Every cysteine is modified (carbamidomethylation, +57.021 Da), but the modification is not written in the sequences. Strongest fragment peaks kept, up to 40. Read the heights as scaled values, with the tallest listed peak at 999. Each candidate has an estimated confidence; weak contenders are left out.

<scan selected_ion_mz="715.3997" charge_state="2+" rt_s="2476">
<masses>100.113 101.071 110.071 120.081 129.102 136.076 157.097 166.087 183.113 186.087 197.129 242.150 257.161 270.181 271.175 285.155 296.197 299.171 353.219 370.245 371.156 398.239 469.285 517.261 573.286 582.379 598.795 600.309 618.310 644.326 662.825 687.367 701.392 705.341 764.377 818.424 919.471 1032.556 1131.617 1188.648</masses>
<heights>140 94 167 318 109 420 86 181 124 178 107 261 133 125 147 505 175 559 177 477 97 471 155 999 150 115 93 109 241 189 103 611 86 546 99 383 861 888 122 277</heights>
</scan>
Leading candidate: GAIGVITLSTPSGEK, very high
Modified residues: none | Molecular formula: C62H108N16O22 | Mass error: +1.7 ppm | Share of listed intensity explained: 61% | Cleavages seen: 8 of 14 | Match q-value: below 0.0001 | Protein's organism: Caulobacter vibrioides | Order taken from the database: G1-I3, P11-K15
Peak annotations: 101.071 (a2), 129.102 (y1-H2O), 157.097 (internal GV), 242.150 (b3), 270.181 (internal IGV), 271.175 (a4), 299.171 (b4), 370.245 (a5), 371.156 (internal PSGE), 398.239 (b5), 517.261 (y5), 618.310 (y6), 705.341 (y7), 818.424 (y8), 919.471 (y9), 1032.556 (y10), 1131.617 (y11), 1188.648 (y12)

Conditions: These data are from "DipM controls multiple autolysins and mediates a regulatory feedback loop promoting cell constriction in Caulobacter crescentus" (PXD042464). The sample was prepared from Caulobacter vibrioides. The sample: strain: NA1000 derivative; material: cells; extract: anti-FLAG co-immunoprecipitation after formaldehyde crosslinking. The sample was digested using trypsin. Instrument used: Q Exactive Plus. Fragmentation used: HCD.